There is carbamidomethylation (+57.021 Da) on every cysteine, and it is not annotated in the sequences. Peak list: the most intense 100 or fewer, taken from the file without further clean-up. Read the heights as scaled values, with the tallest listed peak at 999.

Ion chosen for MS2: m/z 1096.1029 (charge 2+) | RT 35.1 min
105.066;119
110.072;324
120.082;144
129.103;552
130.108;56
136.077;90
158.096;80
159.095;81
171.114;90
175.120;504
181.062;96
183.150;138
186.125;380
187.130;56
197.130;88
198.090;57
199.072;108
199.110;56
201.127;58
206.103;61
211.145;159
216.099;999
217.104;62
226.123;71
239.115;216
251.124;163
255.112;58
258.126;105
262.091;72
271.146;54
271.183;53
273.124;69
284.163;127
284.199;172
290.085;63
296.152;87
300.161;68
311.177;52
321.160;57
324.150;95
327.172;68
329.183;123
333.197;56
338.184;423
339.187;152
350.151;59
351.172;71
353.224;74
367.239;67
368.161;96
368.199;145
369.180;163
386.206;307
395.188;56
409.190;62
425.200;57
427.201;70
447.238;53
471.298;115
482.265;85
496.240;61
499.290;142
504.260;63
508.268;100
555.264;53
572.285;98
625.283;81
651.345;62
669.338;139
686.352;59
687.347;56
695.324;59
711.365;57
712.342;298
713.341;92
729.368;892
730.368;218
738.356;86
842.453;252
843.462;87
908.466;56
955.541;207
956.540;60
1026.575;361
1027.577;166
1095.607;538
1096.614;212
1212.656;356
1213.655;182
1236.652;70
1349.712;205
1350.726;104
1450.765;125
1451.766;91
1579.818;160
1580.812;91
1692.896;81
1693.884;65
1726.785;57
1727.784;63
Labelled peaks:
175.12  y1 +R
447.24  y4 +GSQ
504.26  y5 +G
729.37  y8 +PGA
955.54  y10 +LL
1026.58  y11 +A
1212.66  y12 +W
1450.77  y14 +TH
1579.82  y15 +E
1692.90  y16 +I
216.10  b2 +SQ
329.18  b3 +I
386.21  b4 +G
499.29  b5 +L
1236.65  b11
158.10  y1-NH3
711.37  y8-H2O
712.34  y8-NH3
198.09  b2-H2O
199.07  b2-NH3
311.18  b3-H2O
368.20  b4-H2O
369.18  b4-NH3
482.27  b5-NH3
471.30  a5
171.11  internal-IG
183.15  internal-LP-CO
211.15  internal-LP
239.12  internal-TH
255.11  internal-GSQ-H2O
258.13  internal-WA
273.12  internal-GSQ
284.20  internal-IGL
296.15  internal-HW-CO
324.15  internal-HW
350.15  internal-ETH-H2O
368.16  internal-ETH
395.19  internal-HWA
508.27  internal-HWAL
110.07  immonium H
159.10  immonium W
217.10  b2 13C
713.34  y8-NH3 13C
730.37  y8 13C
956.54  y10 13C
1027.58  y11 13C
1213.66  y12 13C
1451.77  y14 13C
1580.81  y15 13C
Top candidate: SQIGLIETHWALLPGAGGSQR - 99%
Mods: none
Monoisotopic mass: 2190.1546 Da
Error: +16.7 ppm
Cleavages seen: 13 of 20
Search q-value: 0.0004
Neutral mass: 2190.191 Da
Residues whose order the peaks leave open: S1-Q2, T8-H9, P14-A16, G18-Q20

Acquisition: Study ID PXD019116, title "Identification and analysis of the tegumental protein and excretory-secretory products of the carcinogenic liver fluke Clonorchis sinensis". The study's record names Rattus norvegicus and Clonorchis sinensis. Sample details: time: adult stage. The proteins had been digested by trypsin. Mass spectrometer: LTQ Orbitrap Elite.